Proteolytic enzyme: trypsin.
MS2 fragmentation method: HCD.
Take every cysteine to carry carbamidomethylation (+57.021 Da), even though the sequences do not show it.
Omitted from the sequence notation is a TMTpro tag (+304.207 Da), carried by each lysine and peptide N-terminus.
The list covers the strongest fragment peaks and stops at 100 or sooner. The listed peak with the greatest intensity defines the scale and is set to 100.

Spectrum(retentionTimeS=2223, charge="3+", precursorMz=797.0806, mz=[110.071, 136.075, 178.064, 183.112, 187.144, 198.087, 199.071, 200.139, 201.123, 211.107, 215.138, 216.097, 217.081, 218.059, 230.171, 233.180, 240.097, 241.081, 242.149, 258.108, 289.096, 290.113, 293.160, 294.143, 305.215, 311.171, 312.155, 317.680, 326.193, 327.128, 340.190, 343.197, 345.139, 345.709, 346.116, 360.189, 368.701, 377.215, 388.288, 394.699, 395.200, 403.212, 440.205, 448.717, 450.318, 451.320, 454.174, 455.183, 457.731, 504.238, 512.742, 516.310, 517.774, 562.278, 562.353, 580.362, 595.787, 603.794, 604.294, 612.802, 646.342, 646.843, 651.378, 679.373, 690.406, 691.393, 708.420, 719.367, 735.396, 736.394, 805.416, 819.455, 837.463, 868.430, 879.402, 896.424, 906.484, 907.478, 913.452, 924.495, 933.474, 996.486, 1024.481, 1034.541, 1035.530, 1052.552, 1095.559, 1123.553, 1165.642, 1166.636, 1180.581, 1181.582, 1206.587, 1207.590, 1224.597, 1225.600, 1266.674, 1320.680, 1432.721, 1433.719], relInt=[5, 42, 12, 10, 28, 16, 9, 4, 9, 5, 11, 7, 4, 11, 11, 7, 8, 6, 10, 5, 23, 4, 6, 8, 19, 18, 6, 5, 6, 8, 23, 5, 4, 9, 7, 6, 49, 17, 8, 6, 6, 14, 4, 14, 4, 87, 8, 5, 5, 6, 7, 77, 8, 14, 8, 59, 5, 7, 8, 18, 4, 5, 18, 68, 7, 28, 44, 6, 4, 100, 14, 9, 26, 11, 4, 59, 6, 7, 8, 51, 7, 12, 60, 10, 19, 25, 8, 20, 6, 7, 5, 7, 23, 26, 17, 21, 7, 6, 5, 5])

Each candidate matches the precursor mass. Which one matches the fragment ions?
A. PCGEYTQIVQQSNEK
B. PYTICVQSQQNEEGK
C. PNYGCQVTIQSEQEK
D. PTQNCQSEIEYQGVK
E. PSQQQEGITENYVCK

Pick C, PNYGCQVTIQSEQEK.

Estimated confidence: very strong, 99%
Annotation:
m/z 736.39: b4
m/z 451.32: y1
m/z 516.31: b2
m/z 679.37: b3
m/z 1024.48: b6
m/z 896.42: b5
m/z 580.36: y2
m/z 924.50: y5
m/z 708.42: y3
m/z 136.08: imm. Y
m/z 187.14: internal-TI-CO
m/z 691.39: y3-NH3
m/z 837.46: y4
m/z 1207.59: b8-H2O M+1
m/z 1052.55: y6
m/z 289.10: internal-CQ
m/z 1206.59: b8-H2O
m/z 1225.60: b8 M+1
m/z 1123.55: b7
m/z 305.22: tag ion
m/z 1035.53: y6-NH3
m/z 651.38: a3
m/z 1224.60: b8
m/z 198.09: internal-QS-H2O
m/z 996.49: a6
m/z 215.14: internal-TI
m/z 218.06: internal-GC
m/z 868.43: a5
m/z 183.11: internal-VT-H2O
m/z 1034.54: y6-H2O
m/z 242.15: internal-IQ
m/z 199.07: internal-SE-H2O
m/z 819.46: y4-H2O
m/z 201.12: internal-VT
m/z 345.71: y3-H2O²⁺
m/z 562.35: y2-H2O
m/z 517.77: y6-H2O²⁺
m/z 240.10: internal-EQ-H2O
m/z 1095.56: a7
m/z 327.13: internal-QSE-H2O
m/z 1166.64: y7 M+1
m/z 690.41: y3-H2O
m/z 346.12: internal-GCQ
m/z 216.10: internal-QS
m/z 1266.67: y8
m/z 719.37: b4-NH3
m/z 906.48: y5-H2O
m/z 1165.64: y7
m/z 343.20: internal-TIQ
m/z 258.11: internal-EQ
m/z 217.08: internal-SE
m/z 345.14: internal-QSE
m/z 879.40: b5-NH3